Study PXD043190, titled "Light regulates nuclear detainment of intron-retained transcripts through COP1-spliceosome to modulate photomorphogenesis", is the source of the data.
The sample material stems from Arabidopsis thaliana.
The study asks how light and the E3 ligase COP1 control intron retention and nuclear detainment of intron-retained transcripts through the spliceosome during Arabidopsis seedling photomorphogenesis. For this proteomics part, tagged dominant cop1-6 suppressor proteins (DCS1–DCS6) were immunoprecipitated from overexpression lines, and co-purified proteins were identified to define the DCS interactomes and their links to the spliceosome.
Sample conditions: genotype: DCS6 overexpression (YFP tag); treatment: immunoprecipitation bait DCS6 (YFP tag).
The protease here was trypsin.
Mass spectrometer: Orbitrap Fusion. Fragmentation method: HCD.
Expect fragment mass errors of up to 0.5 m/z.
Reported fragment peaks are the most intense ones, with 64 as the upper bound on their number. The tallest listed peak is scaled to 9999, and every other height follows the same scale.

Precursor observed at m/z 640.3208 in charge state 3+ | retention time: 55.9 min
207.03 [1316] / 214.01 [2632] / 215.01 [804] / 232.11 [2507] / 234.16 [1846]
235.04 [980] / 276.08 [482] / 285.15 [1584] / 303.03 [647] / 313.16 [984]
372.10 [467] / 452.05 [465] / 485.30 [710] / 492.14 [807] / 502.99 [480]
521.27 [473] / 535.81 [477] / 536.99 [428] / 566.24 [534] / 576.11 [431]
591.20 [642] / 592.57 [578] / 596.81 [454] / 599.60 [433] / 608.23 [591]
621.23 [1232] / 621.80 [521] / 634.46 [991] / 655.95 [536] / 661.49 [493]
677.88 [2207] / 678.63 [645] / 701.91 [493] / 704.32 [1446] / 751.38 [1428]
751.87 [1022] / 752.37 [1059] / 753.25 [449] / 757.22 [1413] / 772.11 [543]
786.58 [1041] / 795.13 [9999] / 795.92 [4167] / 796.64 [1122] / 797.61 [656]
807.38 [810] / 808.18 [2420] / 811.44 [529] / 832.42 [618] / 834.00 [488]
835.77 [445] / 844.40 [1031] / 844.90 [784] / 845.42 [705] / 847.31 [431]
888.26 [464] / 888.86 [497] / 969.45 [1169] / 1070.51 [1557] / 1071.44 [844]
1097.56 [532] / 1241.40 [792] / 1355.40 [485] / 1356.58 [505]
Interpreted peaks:
- b3-H2O, 214.01
- b3, 232.11
- y2, 234.16
- b4-H2O, 313.16
- y8^2+, 485.30
- y4, 492.14
- y5, 591.20
- b12^2+, 608.23
- y11^2+, 621.23
- prec-H2O^3+, 634.46
- b13-H2O^2+, 655.95
- y12^2+, 677.88
- y6, 704.32
- y13^2+, 751.38
- y14^2+, 795.13
- y7, 832.42
- y15^2+, 844.40
- y8, 969.45
- y9, 1070.51
- y9 M+1, 1071.44
Rank 1: SGSVSFNGLTHQLVEESK (prob. 0.99)
Modified residues: none
Elemental formula: C82H131N23O30
Calculated mass: 1917.9432 Da
Matched intensity: 49%
Bonds covered: 12 of 17
Measured neutral mass: 1917.941 Da
Residues whose order the peaks leave open: S1-S3, G8-L9, S17-K18